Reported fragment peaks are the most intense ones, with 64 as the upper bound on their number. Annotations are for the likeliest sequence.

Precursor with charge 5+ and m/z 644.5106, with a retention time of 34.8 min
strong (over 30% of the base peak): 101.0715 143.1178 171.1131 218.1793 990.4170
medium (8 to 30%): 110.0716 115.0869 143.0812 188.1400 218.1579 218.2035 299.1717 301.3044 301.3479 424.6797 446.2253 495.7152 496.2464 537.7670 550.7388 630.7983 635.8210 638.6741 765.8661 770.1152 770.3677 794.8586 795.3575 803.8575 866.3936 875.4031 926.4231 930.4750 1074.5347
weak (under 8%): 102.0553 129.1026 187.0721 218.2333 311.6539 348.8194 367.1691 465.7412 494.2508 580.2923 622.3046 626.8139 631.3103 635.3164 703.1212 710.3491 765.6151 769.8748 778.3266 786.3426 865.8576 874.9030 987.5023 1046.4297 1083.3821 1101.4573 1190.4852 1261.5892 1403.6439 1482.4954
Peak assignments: y4 (496.2464), y8 (930.4750), y8^2 (465.7412), y9 (987.5023), y9^2 (494.2508), y10 (1074.5347), y10^2 (537.7670), y12^2 (630.7983), b2 (143.0812), b9 (875.4031), b10 (990.4170), b10^2 (495.7152), b19^2 (874.9030), y1-18 (129.1026), y15-18^2 (770.3677), b19-17^2 (866.3936), a2 (115.0869), immonium Q (101.0715), immonium E (102.0553), immonium H (110.0716)
Leading candidate: AAPEHSGPQDTSGGRAAASPLGESGPSIHPHDK
Est. probability: 90%
PTMs: none
Molecular formula: C134H208N44O49
Matched intensity: 40%
Backbone bonds with an ion: 9 of 32
Protein match: RNA polymerase II subunit A C-terminal domain phosphatase (Ctdp1, Q7TSG2)
Taxon: Mus musculus
Measured neutral mass: 3217.517 Da
Order not fixed by the main ion series: P3-Q9, T11-S19, P20-L21, G22-E23, P26-H29, P30-K33

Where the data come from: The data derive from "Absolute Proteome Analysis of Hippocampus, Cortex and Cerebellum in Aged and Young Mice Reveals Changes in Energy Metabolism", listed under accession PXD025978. In terms of species, the sample is from Mus musculus. Sample conditions: strain: C57BL/10J; extract: SDS lysate, MED FASP LysC and trypsin digest. The protease used was trypsin. The instrument was Q Exactive HF, and the fragmentation method was HCD.